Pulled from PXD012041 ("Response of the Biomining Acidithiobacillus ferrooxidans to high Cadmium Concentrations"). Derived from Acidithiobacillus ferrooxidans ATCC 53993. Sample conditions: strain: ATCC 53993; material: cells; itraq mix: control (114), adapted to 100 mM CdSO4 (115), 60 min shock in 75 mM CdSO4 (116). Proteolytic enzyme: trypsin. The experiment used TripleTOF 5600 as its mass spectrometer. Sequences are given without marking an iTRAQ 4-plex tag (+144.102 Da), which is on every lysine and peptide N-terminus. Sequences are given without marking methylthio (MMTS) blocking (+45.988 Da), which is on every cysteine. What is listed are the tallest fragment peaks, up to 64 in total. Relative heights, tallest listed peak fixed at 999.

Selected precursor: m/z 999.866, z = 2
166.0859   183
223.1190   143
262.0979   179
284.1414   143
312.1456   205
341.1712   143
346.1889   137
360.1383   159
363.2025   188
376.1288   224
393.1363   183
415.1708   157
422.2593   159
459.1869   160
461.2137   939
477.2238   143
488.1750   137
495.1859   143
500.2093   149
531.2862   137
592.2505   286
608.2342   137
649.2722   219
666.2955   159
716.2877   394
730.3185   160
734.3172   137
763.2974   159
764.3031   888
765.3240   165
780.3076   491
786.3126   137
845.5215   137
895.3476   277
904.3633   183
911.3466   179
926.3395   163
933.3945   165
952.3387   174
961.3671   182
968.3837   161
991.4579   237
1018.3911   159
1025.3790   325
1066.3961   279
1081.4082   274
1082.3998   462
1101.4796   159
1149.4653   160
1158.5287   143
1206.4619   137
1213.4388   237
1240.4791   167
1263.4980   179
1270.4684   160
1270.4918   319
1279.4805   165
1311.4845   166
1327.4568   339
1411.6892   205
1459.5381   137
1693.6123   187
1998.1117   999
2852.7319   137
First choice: SGGDMGDM(+15.99)GGGMGGMGGM(+15.99)GGF
Confidence: 50%
Alternative assignments: SGGDMGDM(+15.99)GGGMGGM(+15.99)GGMGGF 45%
Taxon: Acidithiobacillus ferrooxidans
Ions assigned (top candidate):
m/z 166.09: y1 +F
m/z 346.19: b3 +SGG
m/z 461.21: b4 +D
m/z 592.25: b5 +M
m/z 649.27: b6 +G
m/z 764.30: b7 +D
m/z 911.35: b8 +M(+15.99)
m/z 1025.38: b10 +GG
m/z 1082.40: b11 +G
m/z 1213.44: b12 +M
m/z 1270.47: b13 +G
m/z 904.36: b9-CH4SO
m/z 1206.46: b13-CH4SO